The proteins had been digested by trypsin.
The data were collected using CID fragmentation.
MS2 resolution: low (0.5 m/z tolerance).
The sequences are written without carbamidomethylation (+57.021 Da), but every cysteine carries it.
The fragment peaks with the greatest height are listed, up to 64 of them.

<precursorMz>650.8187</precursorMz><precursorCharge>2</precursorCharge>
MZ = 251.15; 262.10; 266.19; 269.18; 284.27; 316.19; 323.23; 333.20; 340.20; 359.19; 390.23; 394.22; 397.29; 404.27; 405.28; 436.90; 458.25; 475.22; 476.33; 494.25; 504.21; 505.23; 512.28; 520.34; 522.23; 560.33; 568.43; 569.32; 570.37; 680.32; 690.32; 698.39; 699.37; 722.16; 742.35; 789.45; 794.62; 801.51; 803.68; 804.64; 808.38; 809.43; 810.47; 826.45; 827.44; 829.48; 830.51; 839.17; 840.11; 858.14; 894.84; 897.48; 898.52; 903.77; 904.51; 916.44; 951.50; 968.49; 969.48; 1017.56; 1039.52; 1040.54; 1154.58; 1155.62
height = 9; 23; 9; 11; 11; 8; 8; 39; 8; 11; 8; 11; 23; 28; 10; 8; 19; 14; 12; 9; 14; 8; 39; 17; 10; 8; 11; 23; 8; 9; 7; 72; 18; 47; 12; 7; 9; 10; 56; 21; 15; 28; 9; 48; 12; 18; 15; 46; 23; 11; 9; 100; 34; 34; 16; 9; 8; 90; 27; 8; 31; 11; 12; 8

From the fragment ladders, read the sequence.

The precursor is at m/z 650.8187, its charge is 2+, and its neutral mass is 1299.623 Da.

y ladder (C-terminus first), start = water + proton (19.018):
y2 284.27: +265.25 = a mass that would fit H + K/Q
y3 397.29: +113.02 = L/I
y4 512.28: +114.99 = D
y? 698.39: +186.11 = a mass that would fit W, or A + D, or E + G, or S + V
y? 826.45: +128.06 = K/Q
y? 897.48: +71.03 = A
y? 968.49: +71.01 = A
y? 1039.52: +71.03 = A
End of the y ladder to MH+: 261.11 = a mass that would fit C(+57.02) + T, or F + N, or M(+15.99) + N

The b-ion series, read from the N-terminus, with a start of 1.007 (one proton):
b2 262.10: +261.09 = a mass that would fit C(+57.02) + T, or F + N, or M(+15.99) + N
b3 333.20: +71.10 = A
b4 404.27: +71.07 = A
b5 475.22: +70.95 = A
b7 690.32: +215.10 = a mass that would fit K/Q + S, or N + T
b8 789.45: +99.13 = V
b9 904.51: +115.06 = D
b10 1017.56: +113.05 = L/I
b11 1154.58: +137.02 = H
From the end of the b ladder to the whole peptide (MH+, less water): 128.04 = K/Q

The complement of y 698.39 lies 87.07 from b 690.32: S

What the steps support is [261.09 Da]AAA(K/Q)SVDLH(K/Q); they leave the rest open. Read L as L or I.

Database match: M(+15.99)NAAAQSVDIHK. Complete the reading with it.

M(+15.99)N accounts for the 261.09 gap (calc. 261.078).
The whole peptide comes to 1299.624 Da, against 1299.623 measured.

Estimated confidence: high
Fragment ions: 262.10 [b2+]; 266.19 [y2-H2O+]; 284.27 [y2+]; 316.19 [b3-NH3+]; 333.20 [b3+]; 397.29 [y3+]; 404.27 [b4+]; 405.28 [b4+ 13C]; 458.25 [b5-NH3+]; 475.22 [b5+]; 494.25 [y4-H2O+]; 512.28 [y4+]; 520.34 [y10++]; 690.32 [b7+]; 698.39 [y6+]; 699.37 [y6+ 13C]; 789.45 [b8+]; 809.43 [y7-NH3+]; 810.47 [y7-NH3+ 13C]; 826.45 [y7+]; 827.44 [y7+ 13C]; 897.48 [y8+]; 898.52 [y8+ 13C]; 904.51 [b9+]; 951.50 [y9-NH3+]; 968.49 [y9+]; 969.48 [y9+ 13C]; 1017.56 [b10+]; 1039.52 [y10+]; 1040.54 [y10+ 13C]; 1154.58 [b11+]; 1155.62 [b11+ 13C]